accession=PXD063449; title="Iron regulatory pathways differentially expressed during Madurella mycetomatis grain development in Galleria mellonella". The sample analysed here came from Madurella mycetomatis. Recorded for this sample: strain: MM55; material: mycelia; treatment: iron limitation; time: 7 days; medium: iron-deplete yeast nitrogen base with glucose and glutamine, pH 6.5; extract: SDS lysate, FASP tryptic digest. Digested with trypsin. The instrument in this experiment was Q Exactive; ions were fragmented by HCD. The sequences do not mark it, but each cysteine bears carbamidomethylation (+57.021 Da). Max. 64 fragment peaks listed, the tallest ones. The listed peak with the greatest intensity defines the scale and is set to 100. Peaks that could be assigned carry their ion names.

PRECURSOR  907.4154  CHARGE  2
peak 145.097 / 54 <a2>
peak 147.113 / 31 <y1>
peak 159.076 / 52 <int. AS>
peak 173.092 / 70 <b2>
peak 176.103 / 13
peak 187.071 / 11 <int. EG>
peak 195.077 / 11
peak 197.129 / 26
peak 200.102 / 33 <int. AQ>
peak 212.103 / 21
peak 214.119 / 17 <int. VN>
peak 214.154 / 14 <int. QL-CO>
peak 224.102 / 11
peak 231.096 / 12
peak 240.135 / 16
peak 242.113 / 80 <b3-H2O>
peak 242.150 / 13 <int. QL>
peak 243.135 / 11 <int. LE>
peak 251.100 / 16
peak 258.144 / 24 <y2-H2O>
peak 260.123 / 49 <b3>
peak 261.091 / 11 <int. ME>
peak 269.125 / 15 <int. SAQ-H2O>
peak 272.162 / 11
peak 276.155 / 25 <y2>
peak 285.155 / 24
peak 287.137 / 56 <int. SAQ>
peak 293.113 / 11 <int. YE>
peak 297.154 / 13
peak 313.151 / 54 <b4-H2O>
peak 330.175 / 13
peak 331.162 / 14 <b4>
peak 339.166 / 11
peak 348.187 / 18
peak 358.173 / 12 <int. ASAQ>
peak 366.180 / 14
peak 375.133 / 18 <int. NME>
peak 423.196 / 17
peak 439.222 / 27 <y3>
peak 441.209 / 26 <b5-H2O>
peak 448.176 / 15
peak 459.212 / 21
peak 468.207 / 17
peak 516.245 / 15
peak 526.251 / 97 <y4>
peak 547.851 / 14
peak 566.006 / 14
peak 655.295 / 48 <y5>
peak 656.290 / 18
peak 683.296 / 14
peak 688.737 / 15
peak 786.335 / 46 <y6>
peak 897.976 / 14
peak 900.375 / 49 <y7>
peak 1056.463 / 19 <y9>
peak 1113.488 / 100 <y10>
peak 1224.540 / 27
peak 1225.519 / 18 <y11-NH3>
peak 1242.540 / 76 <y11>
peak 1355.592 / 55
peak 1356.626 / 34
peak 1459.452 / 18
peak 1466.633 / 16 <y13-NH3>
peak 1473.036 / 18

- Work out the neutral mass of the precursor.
  Taking the proton mass 1.00728 off the m/z and then multiplying by 2 gives 1812.816 Da.

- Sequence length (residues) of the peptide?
  17 amino acid residues.

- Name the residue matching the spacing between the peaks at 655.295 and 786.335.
  The gap comes to 131.040. The residue that fits is methionine (M), residue mass 131.040.

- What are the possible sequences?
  {"TASAQLEGGVNMESYEK": "very strong, 99%"}